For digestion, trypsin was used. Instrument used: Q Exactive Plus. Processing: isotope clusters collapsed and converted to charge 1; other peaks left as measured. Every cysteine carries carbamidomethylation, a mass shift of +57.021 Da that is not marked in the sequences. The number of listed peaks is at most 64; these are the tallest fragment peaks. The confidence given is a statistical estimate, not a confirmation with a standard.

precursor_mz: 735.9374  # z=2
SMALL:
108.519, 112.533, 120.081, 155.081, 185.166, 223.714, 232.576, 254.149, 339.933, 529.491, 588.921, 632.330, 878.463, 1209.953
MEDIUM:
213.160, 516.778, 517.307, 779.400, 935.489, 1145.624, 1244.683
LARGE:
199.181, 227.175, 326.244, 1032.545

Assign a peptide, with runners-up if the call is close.
IIVLPGVFDALSAR
Confidence: confident, 99%

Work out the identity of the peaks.
y10 (1032.545); b2 (227.175); b3 (326.244); a2 (199.181); y10^2+ (516.778); y5 (517.307); y12 (1244.683); y9 (935.489); y11 (1145.624); y7 (779.400); int. IV (213.160); int. IV-CO (185.166); int. PGV (254.149); y6 (632.330); int. PG (155.081); y8 (878.463); immonium F (120.081)

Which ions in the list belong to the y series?
y5, y6, y7, y8, y9, y10, y11 and y12.